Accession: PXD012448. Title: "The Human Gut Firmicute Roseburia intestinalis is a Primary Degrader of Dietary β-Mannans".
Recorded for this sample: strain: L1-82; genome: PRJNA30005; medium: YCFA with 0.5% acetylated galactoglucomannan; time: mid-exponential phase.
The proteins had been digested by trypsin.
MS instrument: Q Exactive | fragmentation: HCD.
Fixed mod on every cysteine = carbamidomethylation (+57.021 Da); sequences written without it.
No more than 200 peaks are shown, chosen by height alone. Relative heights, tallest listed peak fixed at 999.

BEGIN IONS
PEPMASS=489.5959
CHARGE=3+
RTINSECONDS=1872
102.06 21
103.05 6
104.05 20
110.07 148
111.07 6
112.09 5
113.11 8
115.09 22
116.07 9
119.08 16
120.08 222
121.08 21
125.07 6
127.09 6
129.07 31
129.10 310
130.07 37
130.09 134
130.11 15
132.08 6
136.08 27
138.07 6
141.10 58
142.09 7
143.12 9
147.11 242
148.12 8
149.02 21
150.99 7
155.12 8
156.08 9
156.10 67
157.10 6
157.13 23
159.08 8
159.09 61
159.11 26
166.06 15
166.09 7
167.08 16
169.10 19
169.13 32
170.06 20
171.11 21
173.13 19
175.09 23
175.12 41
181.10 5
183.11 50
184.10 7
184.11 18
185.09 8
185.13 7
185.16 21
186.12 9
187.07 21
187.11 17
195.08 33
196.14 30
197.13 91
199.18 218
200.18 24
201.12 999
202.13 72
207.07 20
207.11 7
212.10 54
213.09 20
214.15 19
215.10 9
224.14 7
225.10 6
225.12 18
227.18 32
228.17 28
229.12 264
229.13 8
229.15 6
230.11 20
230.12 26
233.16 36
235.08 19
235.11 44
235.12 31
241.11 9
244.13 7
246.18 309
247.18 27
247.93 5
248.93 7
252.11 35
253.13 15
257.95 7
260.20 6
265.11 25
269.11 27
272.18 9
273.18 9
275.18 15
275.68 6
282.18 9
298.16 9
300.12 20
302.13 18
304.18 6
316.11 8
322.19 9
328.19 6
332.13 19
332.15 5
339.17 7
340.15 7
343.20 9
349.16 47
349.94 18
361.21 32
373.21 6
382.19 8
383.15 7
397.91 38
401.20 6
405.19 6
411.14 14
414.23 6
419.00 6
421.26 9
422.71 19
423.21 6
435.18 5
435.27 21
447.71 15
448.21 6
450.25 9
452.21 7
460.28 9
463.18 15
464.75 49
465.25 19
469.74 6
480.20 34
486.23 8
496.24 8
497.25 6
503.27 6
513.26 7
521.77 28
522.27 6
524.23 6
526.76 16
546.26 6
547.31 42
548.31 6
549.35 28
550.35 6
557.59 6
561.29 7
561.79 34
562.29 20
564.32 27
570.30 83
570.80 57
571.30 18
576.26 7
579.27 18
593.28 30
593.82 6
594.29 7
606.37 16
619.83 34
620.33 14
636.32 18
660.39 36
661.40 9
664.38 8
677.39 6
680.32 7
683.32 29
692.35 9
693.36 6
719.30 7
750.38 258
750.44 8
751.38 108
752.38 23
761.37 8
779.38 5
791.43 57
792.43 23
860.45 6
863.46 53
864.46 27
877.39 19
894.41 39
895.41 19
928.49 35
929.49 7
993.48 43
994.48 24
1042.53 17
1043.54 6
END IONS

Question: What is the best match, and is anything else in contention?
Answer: DIVPNHMISVDVK 99%

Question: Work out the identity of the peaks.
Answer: 147.11 -> y1; 246.18 -> y2; 361.21 -> y3; 460.28 -> y4; 547.31 -> y5; 660.39 -> y6; 791.43 -> y7; 928.49 -> y8; 464.75 -> y8++; 1042.53 -> y9; 521.77 -> y9++; 570.30 -> y10++; 619.83 -> y11++; 229.12 -> b2; 328.19 -> b3; 129.10 -> y1-H2O; 130.09 -> y1-NH3; 228.17 -> y2-H2O; 229.15 -> y2-NH3; 343.20 -> y3-H2O; 322.19 -> y6-NH3++; 513.26 -> y9-NH3++; 561.29 -> y10-H2O++; 561.79 -> y10-NH3++; 201.12 -> a2; 159.11 -> internal SV-CO; 169.10 -> internal SV-H2O; 169.13 -> internal VP-CO; 184.11 -> internal PN-CO; 187.11 -> internal SV; 197.13 -> internal VP; 212.10 -> internal PN; 215.10 -> internal VD; 241.11 -> internal HM-CO; 252.11 -> internal NH; 269.11 -> internal HM; 302.13 -> internal SVD; 349.16 -> internal PNH; 382.19 -> internal HMI; 383.15 -> internal NHM; 401.20 -> internal SVDV; 480.20 -> internal PNHM; 496.24 -> internal NHMI; 593.28 -> internal PNHMI; 680.32 -> internal PNHMIS; 104.05 -> immonium M; 110.07 -> immonium H; 111.07 -> immonium H 13C; 130.11 -> y1-H2O 13C; 148.12 -> y1 13C; 202.13 -> a2 13C; 247.18 -> y2 13C; 465.25 -> y8++ 13C; 522.27 -> y9++ 13C; 548.31 -> y5 13C; 562.29 -> y10-NH3++ 13C; 570.80 -> y10++ 13C; 571.30 -> y10++ 13C2; 594.29 -> internal PNHMI 13C; 620.33 -> y11++ 13C; 661.40 -> y6 13C; 792.43 -> y7 13C; 929.49 -> y8 13C; 1043.54 -> y9 13C
Probable co-eluting peptide: IIGEEFIR, charge 2, m/z 488.78; its peaks: 175.12 -> y1; 227.18 -> b2; 435.27 -> y3; 564.32 -> y4; 693.36 -> y5; 750.38 -> y6; 863.46 -> y7